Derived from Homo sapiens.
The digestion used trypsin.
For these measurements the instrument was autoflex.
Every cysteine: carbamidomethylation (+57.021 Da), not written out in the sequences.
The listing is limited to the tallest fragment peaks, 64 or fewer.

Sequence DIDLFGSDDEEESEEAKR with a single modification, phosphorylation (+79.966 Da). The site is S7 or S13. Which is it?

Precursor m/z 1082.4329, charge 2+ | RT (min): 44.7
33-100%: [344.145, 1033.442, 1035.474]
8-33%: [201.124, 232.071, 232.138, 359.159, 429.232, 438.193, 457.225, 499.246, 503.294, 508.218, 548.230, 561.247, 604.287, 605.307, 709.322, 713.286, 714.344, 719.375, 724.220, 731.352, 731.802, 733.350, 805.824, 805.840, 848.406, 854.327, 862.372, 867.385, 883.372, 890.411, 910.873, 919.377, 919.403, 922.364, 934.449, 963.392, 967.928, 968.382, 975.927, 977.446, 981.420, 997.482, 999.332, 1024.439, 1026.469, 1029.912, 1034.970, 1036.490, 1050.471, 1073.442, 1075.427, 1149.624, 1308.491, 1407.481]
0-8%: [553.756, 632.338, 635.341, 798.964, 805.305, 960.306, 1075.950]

site: S7 | peptide: DIDLFGS(ph)DDEEESEEAKR. The evidence from y6 at 719.375, y7 at 848.406 and y8 at 977.446 fits S7 and not S13.

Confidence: secure, 99%
Fragment ions: precursor-H3PO4^2 at 1033.442, b3 at 344.145, b4 at 457.225, y13-H3PO4^2 at 731.802, a2 at 201.124, a4 at 429.232, y6 at 719.375, y8 at 977.446, y15^2 at 910.873, precursor-H2O^2 at 1073.442, y7 at 848.406, y14^2 at 854.327, y17-H3PO4^2 at 975.927, y4 at 503.294, b5 at 604.287, y16-H3PO4^2 at 919.377, y16^2 at 968.382, y5 at 632.338, y9^2 at 553.756